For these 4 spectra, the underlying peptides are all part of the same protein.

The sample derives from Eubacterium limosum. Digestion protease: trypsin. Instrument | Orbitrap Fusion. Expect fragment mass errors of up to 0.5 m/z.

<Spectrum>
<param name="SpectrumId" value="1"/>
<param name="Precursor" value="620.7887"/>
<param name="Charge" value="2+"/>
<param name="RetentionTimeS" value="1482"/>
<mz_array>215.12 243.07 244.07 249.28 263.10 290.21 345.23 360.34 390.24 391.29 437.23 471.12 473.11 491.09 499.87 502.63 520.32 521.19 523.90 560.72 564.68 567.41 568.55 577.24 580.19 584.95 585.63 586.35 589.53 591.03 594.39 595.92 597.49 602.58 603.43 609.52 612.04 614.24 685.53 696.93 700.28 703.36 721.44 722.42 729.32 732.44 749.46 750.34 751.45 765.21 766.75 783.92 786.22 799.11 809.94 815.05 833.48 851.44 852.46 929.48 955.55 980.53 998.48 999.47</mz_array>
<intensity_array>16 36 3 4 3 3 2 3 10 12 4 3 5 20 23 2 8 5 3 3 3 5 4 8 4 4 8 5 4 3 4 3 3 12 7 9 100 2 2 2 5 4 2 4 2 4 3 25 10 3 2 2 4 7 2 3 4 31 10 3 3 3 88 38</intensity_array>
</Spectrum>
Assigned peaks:
290.21  y2
391.29  y3
520.32  y4
750.34  y6
851.44  y7
998.48  y8
499.87  y8²⁺
243.07  b2
390.24  b3
721.44  b6
732.44  y6-H2O
980.53  y8-H2O
703.36  b6-H2O
215.12  a2
491.09  b4 or y8-H2O²⁺
612.04  precursor-H2O²⁺
751.45  y6 isotope
852.46  y7 isotope
999.47  y8 isotope
Leading candidate: LEFTETETDR
Certainty: very high

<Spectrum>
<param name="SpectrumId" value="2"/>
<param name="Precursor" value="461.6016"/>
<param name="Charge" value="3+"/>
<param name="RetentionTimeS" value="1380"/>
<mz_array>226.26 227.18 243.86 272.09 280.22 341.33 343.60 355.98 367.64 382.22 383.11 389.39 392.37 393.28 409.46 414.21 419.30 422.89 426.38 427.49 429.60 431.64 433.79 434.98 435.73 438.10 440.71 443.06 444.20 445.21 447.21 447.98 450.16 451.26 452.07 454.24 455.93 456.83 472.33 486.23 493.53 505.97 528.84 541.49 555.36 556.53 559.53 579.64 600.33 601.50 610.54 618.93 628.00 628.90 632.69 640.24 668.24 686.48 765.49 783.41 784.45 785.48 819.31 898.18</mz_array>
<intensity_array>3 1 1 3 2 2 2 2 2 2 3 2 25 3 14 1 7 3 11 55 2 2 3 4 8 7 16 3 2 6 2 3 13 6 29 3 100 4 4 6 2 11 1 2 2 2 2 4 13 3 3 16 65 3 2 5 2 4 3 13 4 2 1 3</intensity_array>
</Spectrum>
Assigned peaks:
389.39  y3
486.23  y4
686.48  y6
783.41  y7
392.37  y7²⁺
505.97  y9²⁺
628.00  y11²⁺
472.33  b4
600.33  b5
454.24  b4-H2O
440.71  b8-NH3²⁺ or b8-H2O²⁺
618.93  b11²⁺ or y11-H2O²⁺
455.93  precursor-H2O³⁺
601.50  b5 isotope
Leading candidate: KDEVKPSLPIEK
Certainty: very high

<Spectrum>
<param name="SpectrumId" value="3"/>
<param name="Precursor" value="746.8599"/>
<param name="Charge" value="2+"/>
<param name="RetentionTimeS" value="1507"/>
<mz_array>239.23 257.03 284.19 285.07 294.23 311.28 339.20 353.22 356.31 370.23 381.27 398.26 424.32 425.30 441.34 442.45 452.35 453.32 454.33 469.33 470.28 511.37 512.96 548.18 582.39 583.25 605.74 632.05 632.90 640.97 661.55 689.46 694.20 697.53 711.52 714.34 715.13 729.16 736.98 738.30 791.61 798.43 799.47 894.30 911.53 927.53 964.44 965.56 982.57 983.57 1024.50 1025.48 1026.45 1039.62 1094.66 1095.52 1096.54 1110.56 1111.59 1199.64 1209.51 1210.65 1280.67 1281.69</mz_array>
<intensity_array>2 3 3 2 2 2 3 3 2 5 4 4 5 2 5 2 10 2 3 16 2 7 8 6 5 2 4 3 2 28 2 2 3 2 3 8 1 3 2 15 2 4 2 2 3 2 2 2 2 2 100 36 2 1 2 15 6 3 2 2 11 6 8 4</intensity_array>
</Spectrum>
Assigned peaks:
294.23  y2
454.33  y3
511.37  y4
582.39  y5
711.52  y6
798.43  y7
1024.50  y9
512.96  y9²⁺
1095.52  y10
1209.51  y11
1280.67  y12
640.97  y12²⁺
284.19  b3
398.26  b4
469.33  b5
911.53  b9
982.57  b10
1199.64  b12
381.27  b4-NH3
452.35  b5-NH3
370.23  a4
441.34  a5
453.32  b5-NH3 isotope
470.28  b5 isotope
583.25  y5 isotope
799.47  y7 isotope
983.57  b10 isotope
1025.48  y9 isotope
1096.54  y10 isotope
1210.65  y11 isotope
1281.69  y12 isotope
Leading candidate: VLANAPESEAGC[Carbamidomethyl]FK
Certainty: very high

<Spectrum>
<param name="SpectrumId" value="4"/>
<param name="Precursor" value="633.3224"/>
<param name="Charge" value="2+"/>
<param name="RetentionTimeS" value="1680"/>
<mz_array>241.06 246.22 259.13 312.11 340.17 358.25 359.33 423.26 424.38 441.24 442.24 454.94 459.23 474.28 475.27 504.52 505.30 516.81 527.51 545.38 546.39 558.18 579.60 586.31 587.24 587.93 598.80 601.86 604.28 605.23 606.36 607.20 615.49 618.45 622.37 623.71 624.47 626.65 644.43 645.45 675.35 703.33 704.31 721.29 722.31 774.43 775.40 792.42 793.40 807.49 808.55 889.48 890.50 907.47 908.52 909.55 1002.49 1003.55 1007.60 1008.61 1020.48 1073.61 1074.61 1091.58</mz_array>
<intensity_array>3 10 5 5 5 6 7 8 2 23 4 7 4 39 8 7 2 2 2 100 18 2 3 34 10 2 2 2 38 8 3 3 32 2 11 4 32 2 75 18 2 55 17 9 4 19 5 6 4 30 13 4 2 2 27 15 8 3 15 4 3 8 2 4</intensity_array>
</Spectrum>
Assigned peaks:
246.22  y2
359.33  y3
474.28  y4
545.38  y5
644.43  y6
807.49  y7
908.52  y8
454.94  y8²⁺
1007.60  y9
504.52  y9²⁺
259.13  b2
358.25  b3
459.23  b4
622.37  b5
721.29  b6
792.42  b7
907.47  b8
1020.48  b9
1091.58  b10
241.06  b2-H2O
340.17  b3-H2O
441.24  b4-H2O
604.28  b5-H2O
703.33  b6-H2O
774.43  b7-H2O
889.48  b8-H2O
1002.49  b9-H2O
1073.61  b10-H2O
624.47  precursor-H2O²⁺
475.27  y4 isotope
546.39  y5 isotope
605.23  b5-H2O isotope
645.45  y6 isotope
704.31  b6-H2O isotope
722.31  b6 isotope
775.40  b7-H2O isotope
793.40  b7 isotope
808.55  y7 isotope
909.55  y8 isotope
1003.55  b9-H2O isotope
1008.61  y9 isotope
1074.61  b10-H2O isotope
Leading candidate: EEVTYVADLAR
Certainty: very high

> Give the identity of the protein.
Aspartyl/glutamyl-tRNA(Asn/Gln) amidotransferase subunit C (gatC, A0A0U3G1G9).

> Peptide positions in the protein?
EEVTYVADLAR (6-16), LEFTETETDR (17-26), KDEVKPSLPIEK (64-75), VLANAPESEAGCFK (76-89).

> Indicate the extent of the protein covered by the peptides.
47 of 95 residues; coverage 49%.